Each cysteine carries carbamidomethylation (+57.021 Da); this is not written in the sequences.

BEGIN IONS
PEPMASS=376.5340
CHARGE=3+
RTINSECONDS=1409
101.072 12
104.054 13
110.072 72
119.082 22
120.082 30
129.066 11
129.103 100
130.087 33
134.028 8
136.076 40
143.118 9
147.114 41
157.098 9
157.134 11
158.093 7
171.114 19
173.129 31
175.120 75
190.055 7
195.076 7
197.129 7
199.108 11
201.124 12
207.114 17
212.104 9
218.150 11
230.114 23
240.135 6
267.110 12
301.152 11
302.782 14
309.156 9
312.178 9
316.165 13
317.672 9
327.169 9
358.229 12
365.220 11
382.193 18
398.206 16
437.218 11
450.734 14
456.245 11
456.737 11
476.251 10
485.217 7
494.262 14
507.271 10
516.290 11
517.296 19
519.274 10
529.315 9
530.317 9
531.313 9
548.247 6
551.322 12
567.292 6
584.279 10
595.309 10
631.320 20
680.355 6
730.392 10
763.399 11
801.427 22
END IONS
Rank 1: PTQAVHEFAK
Certainty: firm
Mods: none | Calculated monoisotopic mass: 1126.5771 Da | Intensity explained: 52% | Backbone bonds with an ion: 8 of 9 | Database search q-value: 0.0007 | Neutral mass: 1126.580 Da | Termini: one end was not made by the enzyme
Fragment assignments:
101.072 immonium Q
110.072 immonium H
120.082 immonium F
129.103 y(1)-H2O+
130.087 y(1)-NH3+
147.114 y(1)+
171.114 a(2)+
199.108 b(2)+
201.124 y(2)-NH3+
218.150 y(2)+
301.152 TQA internal
309.156 b(3)-H2O+
316.165 y(5)++
317.672 b(6)++
327.169 b(3)+
365.220 y(3)+
382.193 b(7)++
398.206 b(4)+
437.218 AVHE internal
456.245 y(8)-H2O++
456.737 y(8)-NH3++
476.251 y(4)-H2O+
485.217 HEFA internal
494.262 y(4)+
631.320 y(5)+
730.392 y(6)+
801.427 y(7)+

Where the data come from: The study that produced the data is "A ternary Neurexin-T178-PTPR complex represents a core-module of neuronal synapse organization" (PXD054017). The study's record names Mus musculus and Rattus norvegicus. The sample was digested using trypsin. Peptide fragmentation: HCD.